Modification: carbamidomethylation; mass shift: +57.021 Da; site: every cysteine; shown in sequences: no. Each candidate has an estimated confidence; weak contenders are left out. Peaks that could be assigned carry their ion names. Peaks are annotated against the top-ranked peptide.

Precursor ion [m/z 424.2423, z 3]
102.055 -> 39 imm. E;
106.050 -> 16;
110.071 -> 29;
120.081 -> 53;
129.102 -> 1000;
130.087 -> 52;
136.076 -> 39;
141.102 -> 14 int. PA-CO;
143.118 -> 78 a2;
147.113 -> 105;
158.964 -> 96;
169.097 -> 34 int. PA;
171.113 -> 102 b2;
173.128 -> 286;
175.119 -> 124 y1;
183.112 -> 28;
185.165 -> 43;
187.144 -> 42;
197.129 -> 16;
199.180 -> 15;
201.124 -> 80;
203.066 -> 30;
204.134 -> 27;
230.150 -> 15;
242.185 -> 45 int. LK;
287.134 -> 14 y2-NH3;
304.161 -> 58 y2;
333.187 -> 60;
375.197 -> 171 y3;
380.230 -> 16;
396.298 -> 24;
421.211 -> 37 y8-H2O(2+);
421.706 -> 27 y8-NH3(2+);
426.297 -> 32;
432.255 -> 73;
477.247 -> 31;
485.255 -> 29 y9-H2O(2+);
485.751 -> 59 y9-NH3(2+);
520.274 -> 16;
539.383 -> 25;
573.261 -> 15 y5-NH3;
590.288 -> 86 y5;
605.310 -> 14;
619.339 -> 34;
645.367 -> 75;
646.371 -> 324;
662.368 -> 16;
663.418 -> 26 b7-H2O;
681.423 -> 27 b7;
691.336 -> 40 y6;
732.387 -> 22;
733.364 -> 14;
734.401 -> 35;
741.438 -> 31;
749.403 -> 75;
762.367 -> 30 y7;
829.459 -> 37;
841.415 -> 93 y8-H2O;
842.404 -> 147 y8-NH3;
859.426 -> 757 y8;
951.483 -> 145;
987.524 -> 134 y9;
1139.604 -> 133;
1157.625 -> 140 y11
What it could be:
* IGLKPATNTAER: 99%
Elemental formula: C54H95N17O18 | Intensity explained: 42% | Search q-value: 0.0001 | Protein match: Transcription initiation factor IIE subunit beta (At4g20330, A0A178UVI2) | Order taken from the database: N8-T9

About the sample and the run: The sample comes from Arabidopsis thaliana. Proteolysis: trypsin. Acquisition was done on Q Exactive HF. Charge deconvolution was applied to those fragments whose charge was readable.